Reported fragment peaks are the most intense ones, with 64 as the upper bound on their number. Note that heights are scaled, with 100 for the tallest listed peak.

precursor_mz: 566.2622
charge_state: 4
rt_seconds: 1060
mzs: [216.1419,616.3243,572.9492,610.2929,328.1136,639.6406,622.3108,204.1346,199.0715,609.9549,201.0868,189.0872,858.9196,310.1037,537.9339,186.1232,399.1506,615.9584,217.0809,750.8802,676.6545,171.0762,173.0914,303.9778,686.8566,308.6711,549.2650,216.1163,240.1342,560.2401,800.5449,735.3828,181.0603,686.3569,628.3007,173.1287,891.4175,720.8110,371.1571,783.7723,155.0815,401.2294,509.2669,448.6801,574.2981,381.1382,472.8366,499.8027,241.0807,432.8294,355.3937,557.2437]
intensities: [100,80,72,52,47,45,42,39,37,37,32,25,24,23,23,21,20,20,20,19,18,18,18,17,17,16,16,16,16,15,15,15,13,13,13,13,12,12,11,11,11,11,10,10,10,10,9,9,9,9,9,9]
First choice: ESEAESEEKPESEGKPVSEGK
Match confidence: high, 99%
Mods: none | Molecular formula: C92H148N24O42 | Calculated monoisotopic mass: 2261.0183 Da | Precursor mass error: +0.6 ppm | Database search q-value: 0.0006 | Protein match: Transcription elongation factor A protein-like 4 (TCEAL4, A0AAA9TRF8) | Protein's organism: Bos taurus | Neutral mass: 2261.020 Da | Order taken from the database: E1-S2, S6-E7, P10-E11, S12-E13, G14-K15, P16-E19, G20-K21
Fragment assignments: int. EA-28 173.0914 | y2-18 186.1232 | a2 189.0872 | b2-18 199.0715 | int. EA 201.0868 | y2 204.1346 | b2 217.0809 | y6(2+) 308.6711 | b3-18 328.1136 | b4-18 399.1506 | y8(2+) 401.2294 | y10(2+) 509.2669 | y16(3+) 572.9492 | y17(3+) 615.9584 | y6 616.3243 | y12(2+) 622.3108 | y18(3+) 639.6406 | y13(2+) 686.3569 | y13(2+)+i 686.8566 | y14(2+) 750.8802 | y16(2+) 858.9196

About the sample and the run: Sampled organism(s): Bos taurus. The enzyme used for digestion was trypsin. Acquired on Q Exactive with HCD.